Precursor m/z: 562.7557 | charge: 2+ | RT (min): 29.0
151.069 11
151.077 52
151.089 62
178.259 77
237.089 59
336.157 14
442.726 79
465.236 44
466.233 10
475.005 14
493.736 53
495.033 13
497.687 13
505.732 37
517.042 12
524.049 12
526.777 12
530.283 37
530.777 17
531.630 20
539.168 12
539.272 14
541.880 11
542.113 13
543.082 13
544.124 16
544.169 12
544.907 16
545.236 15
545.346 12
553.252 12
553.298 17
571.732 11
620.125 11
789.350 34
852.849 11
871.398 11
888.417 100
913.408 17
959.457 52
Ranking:
  NPPDHEVVAM[Oxidation]: 99%
Elemental formula: C47H73N13O17S
Theoretical neutral mass: 1123.4968 Da
Matched intensity: 31%
Cleavages seen: 5 of 9
Neutral mass: 1123.497 Da
Residues whose order the peaks leave open: P3-V7
Marked peaks:
- 237.089: y2
- 336.157: y3
- 913.408: y8
- 505.732: y9^2+
- 789.350: b7
- 888.417: b8
- 959.457: b9
- 871.398: b8-17

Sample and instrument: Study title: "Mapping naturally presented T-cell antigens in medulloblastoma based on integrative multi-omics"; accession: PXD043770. organism=Homo sapiens. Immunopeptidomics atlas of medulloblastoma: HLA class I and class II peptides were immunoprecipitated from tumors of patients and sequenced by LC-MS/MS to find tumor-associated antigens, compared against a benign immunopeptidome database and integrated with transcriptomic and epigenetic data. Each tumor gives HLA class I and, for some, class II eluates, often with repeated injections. The sample: material: brain tumor tissue; clinical group: medulloblastoma; extract: HLA class I immunoprecipitation (W6/32). No protease was added before measurement. Spectra were recorded on Orbitrap Fusion Lumos using CID fragmentation.